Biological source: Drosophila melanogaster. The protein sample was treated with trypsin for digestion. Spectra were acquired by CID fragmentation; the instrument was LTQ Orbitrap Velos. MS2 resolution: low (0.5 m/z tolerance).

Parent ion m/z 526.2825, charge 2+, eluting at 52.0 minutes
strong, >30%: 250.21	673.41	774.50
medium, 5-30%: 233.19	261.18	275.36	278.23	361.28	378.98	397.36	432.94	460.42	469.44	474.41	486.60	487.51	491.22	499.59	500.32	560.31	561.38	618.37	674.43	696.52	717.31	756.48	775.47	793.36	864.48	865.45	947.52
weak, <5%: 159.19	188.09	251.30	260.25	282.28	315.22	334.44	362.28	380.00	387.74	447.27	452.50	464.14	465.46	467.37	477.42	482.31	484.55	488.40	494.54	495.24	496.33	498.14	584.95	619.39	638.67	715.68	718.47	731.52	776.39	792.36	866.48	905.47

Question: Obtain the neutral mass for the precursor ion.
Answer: The neutral mass is 1050.550 Da, from (m/z − 1.00728) × 2.

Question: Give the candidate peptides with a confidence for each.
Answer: NYTLYHLK (confidence 99%)

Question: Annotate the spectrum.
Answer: a2 at 250.21; b2-NH3 at 261.18; b2 at 278.23; b3-H2O at 361.28; b3 or y6-H2O++ at 378.98; y3 at 397.36; y7++ at 469.44; b4-H2O at 474.41; y4 at 560.31; y4 13C at 561.38; y5 at 673.41; y5 13C at 674.43; y6-H2O at 756.48; y6 at 774.50; y6 13C at 775.47; b6 at 792.36; b7 at 905.47

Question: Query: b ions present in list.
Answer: b2, b6 and b7.

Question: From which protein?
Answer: LD15586p (l(2)k09913, Q7K274), residues 280 to 287.

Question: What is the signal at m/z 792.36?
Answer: The peak at m/z 792.36 is the ion b6, which here means the first 6 residues (NYTLYH), charge 1+.